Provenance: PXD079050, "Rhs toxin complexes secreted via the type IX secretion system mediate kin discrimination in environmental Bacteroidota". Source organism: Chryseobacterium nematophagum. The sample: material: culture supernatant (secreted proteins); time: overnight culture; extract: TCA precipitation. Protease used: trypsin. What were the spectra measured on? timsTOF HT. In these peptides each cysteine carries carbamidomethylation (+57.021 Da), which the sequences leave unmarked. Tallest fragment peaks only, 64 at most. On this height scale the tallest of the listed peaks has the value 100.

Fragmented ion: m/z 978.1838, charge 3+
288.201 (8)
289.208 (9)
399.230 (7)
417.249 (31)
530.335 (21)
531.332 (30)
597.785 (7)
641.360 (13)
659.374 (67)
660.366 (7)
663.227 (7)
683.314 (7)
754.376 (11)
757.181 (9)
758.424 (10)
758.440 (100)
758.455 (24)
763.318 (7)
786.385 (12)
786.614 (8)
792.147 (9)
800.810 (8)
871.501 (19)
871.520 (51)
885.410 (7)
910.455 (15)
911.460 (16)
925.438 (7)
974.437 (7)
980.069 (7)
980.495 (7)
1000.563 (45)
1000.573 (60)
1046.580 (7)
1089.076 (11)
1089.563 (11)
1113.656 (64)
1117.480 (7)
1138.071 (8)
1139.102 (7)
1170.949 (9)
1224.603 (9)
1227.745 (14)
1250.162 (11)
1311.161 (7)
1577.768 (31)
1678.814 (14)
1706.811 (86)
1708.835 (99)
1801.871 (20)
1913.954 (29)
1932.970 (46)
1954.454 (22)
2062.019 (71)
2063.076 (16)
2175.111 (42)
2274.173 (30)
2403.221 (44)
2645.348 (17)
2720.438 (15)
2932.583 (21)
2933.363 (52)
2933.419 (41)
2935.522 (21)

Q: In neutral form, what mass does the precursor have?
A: 2931.530 Da = 3 × (m/z − 1.00728).

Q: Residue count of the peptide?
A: Residue count: 25.

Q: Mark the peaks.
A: 288.201 y2; 399.230 y3-18; 417.249 y3; 530.335 y4; 641.360 y5-18; 659.374 y5; 758.440 y6; 871.520 y7; 910.455 b16(2+); 1000.563 y8; 1046.580 b9; 1113.656 y9; 1250.162 b22-17(2+); 1311.161 y22(2+); 1577.768 b14; 1678.814 a15; 1706.811 b15; 1801.871 b16-18; 1932.970 b17; 2062.019 b18; 2175.111 b19; 2274.173 b20; 2403.221 b21; 2645.348 b23

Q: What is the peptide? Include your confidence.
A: IVVFMNKVDMVDDAELLELVELELR, confident

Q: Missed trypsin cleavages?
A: 1: after K7.

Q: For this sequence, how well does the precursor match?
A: -1.4 ppm, based on a calculated m/z of 978.1852.